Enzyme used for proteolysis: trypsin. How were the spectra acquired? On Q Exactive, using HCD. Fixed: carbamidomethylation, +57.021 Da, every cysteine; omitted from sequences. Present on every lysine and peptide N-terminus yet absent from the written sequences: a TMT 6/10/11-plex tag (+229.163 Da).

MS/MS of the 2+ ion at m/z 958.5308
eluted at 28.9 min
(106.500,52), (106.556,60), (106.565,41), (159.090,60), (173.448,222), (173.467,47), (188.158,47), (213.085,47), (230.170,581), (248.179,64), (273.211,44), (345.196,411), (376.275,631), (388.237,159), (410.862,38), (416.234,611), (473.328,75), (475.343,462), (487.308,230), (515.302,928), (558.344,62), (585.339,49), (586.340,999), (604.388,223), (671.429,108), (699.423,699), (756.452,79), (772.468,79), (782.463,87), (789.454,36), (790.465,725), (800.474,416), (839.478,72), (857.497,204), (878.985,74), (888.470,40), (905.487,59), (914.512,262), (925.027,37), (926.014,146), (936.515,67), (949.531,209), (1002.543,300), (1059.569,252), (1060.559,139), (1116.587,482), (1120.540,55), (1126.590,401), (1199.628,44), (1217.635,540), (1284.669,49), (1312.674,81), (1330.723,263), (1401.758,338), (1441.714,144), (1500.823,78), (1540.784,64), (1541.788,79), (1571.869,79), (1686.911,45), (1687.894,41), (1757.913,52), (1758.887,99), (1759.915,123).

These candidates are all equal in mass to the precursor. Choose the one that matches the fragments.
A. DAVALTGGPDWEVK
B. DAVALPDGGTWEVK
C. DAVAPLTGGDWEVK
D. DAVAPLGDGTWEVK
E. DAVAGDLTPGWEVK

A.

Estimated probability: 99%
Annotation: imm W = 159.090 | int(PD) = 213.085 | whole tag = 230.170 | b1 = 345.196 | y1 = 376.275 | a2 = 388.237 | b2 = 416.234 | y2 = 475.343 | a3 = 487.308 | b3 = 515.302 | a4 = 558.344 | b4 = 586.340 | y3 = 604.388 | a5 = 671.429 | b5 = 699.423 | b6-H2O = 782.463 | y4 = 790.465 | b6 = 800.474 | b7-H2O = 839.478 | b7 = 857.497 | y5-NH3 = 888.470 | y5 = 905.487 | b8 = 914.512 | p-H2O++ = 949.531 | y6 = 1002.543 | y7 = 1059.569 | y8 = 1116.587 | b10 = 1126.590 | y9-H2O = 1199.628 | y9 = 1217.635 | a11 = 1284.669 | b11 = 1312.674 | y10 = 1330.723 | y11 = 1401.758 | b12 = 1441.714 | y12 = 1500.823 | b13 = 1540.784 | b13 M+1 = 1541.788 | y13 = 1571.869